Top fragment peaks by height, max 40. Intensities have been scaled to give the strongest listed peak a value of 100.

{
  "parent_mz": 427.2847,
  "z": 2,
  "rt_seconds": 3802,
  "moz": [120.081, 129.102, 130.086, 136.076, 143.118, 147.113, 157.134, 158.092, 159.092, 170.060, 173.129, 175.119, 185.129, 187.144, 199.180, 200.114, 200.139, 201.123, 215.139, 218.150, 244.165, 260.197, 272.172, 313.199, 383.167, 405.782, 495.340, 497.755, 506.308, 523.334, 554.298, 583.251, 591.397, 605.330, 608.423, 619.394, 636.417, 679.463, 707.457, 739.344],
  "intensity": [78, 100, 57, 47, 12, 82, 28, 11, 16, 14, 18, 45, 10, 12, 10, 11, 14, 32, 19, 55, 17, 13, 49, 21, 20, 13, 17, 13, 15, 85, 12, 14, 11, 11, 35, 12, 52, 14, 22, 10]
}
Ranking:
  [Carbamyl]-RIPIIAK, 0.90
PTMs: carbamylation on the N-terminus
Theoretical neutral mass: 852.5545 Da
Matched intensity: 55%
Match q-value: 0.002
Neutral mass: 852.555 Da
Peaks accounted for: y1 at 147.113 | y2 at 218.150 | b1 at 200.114 | b2 at 313.199 | b4 at 523.334 | b5 at 636.417 | b6 at 707.457 | y1-H2O at 129.102 | y1-NH3 at 130.086 | y2-H2O at 200.139 | y2-NH3 at 201.123 | b4-NH3 at 506.308 | b5-NH3 at 619.394 | a4 at 495.340 | a5 at 608.423 | a6 at 679.463

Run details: Experimental condition: organism: human gut microbiota; material: fecal microbes (stool). Protease for the digest: trypsin. MS/MS on Orbitrap Fusion, fragmentation by HCD.